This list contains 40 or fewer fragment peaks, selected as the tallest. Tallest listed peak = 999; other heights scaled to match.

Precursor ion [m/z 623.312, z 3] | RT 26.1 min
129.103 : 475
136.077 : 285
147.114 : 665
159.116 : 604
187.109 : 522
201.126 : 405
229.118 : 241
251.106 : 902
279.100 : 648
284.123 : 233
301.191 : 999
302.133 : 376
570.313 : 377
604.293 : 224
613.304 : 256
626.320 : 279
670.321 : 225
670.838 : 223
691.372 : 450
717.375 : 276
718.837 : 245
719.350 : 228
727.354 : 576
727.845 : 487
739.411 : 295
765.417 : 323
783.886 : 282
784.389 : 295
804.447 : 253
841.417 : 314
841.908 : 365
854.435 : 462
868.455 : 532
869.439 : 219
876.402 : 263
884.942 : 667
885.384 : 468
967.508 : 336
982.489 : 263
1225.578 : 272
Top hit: VSDINNGWQHLEQAEK
Confidence: near certain
PTMs: none
Calculated monoisotopic mass: 1866.8860 Da
Explained intensity: 41%
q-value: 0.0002
Source protein: Alpha-actinin-4 (ACTN4, O43707)
Protein positions: 380-395
Neutral mass: 1866.914 Da
Peptide ends: one end was not made by the enzyme
Peak labels: 147.114 -> y1 | 159.116 -> a2 | 727.354 -> y12^2 | 187.109 -> b2 | 129.103 -> y1-H2O | 854.435 -> y7 | 302.133 -> b3 | 784.389 -> y13^2 isotope | 783.886 -> y13^2 | 717.375 -> y6 | 1225.578 -> y10 | 982.489 -> y8 | 876.402 -> y15-NH3^2 | 613.304 -> y10^2 | 718.837 -> y12-NH3^2 | 284.123 -> b3-H2O | 670.321 -> y11^2 | 604.293 -> y5

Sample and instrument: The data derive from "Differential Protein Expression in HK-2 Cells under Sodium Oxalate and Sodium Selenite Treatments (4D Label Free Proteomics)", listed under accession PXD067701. The sample was obtained from Homo sapiens. Digestion of the proteins employed trypsin. These are HCD spectra acquired on Q Exactive.